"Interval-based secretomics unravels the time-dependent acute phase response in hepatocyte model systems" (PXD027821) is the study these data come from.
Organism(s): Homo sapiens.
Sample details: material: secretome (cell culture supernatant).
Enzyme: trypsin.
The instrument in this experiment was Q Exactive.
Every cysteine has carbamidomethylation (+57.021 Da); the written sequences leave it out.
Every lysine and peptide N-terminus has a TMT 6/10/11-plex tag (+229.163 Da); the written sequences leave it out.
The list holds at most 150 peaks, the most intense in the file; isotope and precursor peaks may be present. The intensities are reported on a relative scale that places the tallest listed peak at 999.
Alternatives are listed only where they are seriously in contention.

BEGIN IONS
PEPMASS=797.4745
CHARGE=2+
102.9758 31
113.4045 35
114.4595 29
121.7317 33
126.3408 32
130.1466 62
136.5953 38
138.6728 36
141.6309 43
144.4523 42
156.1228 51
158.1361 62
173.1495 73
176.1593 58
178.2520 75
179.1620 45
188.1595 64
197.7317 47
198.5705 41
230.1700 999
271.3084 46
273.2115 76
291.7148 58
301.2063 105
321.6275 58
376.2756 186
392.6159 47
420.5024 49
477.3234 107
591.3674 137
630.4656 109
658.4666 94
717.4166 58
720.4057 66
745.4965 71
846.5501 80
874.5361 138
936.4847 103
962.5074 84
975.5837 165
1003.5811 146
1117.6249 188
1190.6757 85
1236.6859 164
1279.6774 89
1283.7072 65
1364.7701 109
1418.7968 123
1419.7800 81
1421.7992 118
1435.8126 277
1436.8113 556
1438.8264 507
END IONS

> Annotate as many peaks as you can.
[(130.1466, "reporter ion"), (230.1700, "intact tag"), (273.2115, "a1"), (301.2063, "b1"), (376.2756, "y1"), (477.3234, "y2"), (591.3674, "y3"), (630.4656, "a2"), (658.4666, "b2"), (720.4057, "y4"), (745.4965, "b3"), (846.5501, "a4"), (874.5361, "b4"), (936.4847, "y6"), (975.5837, "a5"), (1003.5811, "b5"), (1117.6249, "b6")]

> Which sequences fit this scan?
* AKSEENTK - near certain

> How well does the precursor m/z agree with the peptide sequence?
The theoretical m/z is 797.4744, which gives an error of +0.1 ppm.

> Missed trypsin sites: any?
1 altogether: after K2.

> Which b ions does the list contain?
b1, b2, b3, b4, b5 and b6.